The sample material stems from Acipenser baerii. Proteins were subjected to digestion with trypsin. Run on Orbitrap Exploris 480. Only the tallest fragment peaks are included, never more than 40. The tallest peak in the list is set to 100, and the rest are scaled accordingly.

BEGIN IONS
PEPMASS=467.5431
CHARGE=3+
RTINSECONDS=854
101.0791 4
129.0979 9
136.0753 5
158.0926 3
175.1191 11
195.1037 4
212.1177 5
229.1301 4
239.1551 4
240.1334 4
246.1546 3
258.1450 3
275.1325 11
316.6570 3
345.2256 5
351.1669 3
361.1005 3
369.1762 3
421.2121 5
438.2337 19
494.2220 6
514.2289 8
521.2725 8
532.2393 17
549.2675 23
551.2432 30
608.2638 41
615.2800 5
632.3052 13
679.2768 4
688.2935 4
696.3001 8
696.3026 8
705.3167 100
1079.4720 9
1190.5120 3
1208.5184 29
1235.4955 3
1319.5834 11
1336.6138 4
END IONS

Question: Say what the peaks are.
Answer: y1 +R = 175.1191, y2 +A = 246.1546, y3 +V = 345.2256, y4 +C(mmts) = 494.2220, y5 +G = 551.2432, y6 +G = 608.2638, y7 +P = 705.3167, b2 +KE = 258.1450, b3 +Y = 421.2121, b4 +Q = 549.2675, b5 +M(ox) = 696.3026, y1-NH3 = 158.0926, y2-NH3 = 229.1301, y7-NH3 = 688.2935, y10-CH4SO = 1079.4720, y11-CH4SO = 1208.5184, b2-H2O = 240.1334, b4-NH3 = 532.2393, b5-CH4SO = 632.3052, b5-NH3 = 679.2768, a4 = 521.2725, internal PGGC(mmts) = 361.1005, Y immonium = 136.0753

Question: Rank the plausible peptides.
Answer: KEYQM(ox)PGGC(mmts)VAR
How sure: very high, 99%

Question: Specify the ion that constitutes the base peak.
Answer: You are looking at y7 at m/z 705.3167, which corresponds to the last 7 residues (PGGCVAR), charge 1+.

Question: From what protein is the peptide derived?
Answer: Guanylate cyclase (EOD39_8564, A0A662YZ26, Acipenser ruthenus), residues 2607 to 2618.